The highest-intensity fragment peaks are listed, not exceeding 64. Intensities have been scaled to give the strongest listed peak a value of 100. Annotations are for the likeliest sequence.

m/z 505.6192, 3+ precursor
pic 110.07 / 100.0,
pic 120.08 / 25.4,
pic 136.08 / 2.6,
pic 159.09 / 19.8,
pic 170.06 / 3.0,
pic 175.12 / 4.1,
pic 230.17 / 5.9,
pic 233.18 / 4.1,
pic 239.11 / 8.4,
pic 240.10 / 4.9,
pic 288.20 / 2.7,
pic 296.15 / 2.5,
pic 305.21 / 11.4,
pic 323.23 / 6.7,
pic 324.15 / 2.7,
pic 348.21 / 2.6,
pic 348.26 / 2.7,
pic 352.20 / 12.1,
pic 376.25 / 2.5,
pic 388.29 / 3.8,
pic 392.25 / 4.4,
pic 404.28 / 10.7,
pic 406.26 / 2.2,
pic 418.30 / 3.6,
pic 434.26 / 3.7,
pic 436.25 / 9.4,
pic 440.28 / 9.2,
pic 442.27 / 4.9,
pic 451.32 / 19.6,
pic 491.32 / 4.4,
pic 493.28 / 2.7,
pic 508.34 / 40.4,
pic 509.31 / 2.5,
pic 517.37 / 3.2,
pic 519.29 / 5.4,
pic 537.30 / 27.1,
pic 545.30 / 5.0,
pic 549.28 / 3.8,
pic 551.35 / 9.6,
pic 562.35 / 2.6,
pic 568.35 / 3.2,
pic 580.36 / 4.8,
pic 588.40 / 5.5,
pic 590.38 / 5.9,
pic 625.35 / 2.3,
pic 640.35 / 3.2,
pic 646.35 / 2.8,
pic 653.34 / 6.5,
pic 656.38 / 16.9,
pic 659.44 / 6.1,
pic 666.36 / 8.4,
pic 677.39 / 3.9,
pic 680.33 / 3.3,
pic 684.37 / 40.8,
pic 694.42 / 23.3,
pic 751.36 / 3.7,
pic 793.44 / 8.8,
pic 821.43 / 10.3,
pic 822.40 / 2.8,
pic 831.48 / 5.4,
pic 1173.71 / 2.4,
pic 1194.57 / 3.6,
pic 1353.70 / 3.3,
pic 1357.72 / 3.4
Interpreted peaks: y1 +K[+304.2071] 451.32, y2 +G 508.34, y3 +W 694.42, y4 +H 831.48, b1 +[+304.2071]-M 436.25, b2 +T 537.30, b3 +F 684.37, b4 +H 821.43, y2-NH3 491.32, y3-NH3 677.39, b2-H2O 519.29, b3-H2O 666.36, a2 509.31, a3 656.38, a4 793.44, internal HW-CO 296.15, internal HW 324.15, imm. H 110.07, imm. F 120.08, imm. W 159.09, cleaved tag 305.21
Candidates: {"[+304.2071]-MTFHWGK[+304.2071]": "high, 99%"}
Molecular formula: C59[13C]14H109N13[15N]4O15S
Calculated mass: 1513.8361 Da
Error: -0.2 ppm
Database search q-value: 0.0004
From protein: Receptor-type tyrosine-protein phosphatase zeta (Ptprz1, Q62656)
Organism: Rattus norvegicus
Residues whose order the peaks leave open: none

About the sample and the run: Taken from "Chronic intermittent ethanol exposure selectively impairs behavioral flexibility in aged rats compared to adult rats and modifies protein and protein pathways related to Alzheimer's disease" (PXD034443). Sampled organism(s): Rattus norvegicus. Recorded for this sample: material: hippocampus; time: aged (70 weeks old at start); tmt mix: ethanol gavage and water gavage rats; fraction: 24. Protein digestion was performed with trypsin. Mass spectrometer: Q Exactive HF.